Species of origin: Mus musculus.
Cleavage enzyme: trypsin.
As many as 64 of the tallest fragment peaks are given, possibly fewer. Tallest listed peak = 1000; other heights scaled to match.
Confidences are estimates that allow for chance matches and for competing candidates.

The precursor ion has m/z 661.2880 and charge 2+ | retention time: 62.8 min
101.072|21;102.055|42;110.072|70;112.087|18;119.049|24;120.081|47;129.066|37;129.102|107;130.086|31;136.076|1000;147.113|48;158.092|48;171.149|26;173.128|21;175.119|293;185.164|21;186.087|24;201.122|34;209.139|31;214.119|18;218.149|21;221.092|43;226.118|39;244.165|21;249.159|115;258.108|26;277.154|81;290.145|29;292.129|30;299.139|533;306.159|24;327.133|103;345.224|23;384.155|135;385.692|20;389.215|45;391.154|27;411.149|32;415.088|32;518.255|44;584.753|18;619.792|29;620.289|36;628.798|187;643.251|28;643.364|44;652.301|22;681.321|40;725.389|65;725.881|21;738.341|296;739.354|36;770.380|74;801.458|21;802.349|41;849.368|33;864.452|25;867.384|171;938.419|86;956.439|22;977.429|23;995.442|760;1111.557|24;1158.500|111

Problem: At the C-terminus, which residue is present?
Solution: That is arginine (R).

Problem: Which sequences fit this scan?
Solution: YYGAEGYEVDR
Confidence: 99%

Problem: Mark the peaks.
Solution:
- 101.072: int GA-28
- 102.055: immonium E
- 112.087: immonium R-17
- 129.066: int GA
- 136.076: immonium Y
- 158.092: y1-17
- 175.119: y1
- 221.092: int YG
- 258.108: int GAE
- 290.145: y2
- 292.129: int YGA
- 299.139: a2
- 327.133: b2
- 384.155: b3
- 389.215: y3
- 518.255: y4
- 681.321: y5
- 738.341: y6
- 849.368: y7-18
- 867.384: y7
- 938.419: y8
- 977.429: y9-18
- 995.442: y9
- 1158.500: y10

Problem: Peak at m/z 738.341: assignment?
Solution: m/z 738.341 is assigned as y6, that is, the last 6 residues (GYEVDR), charge 1+.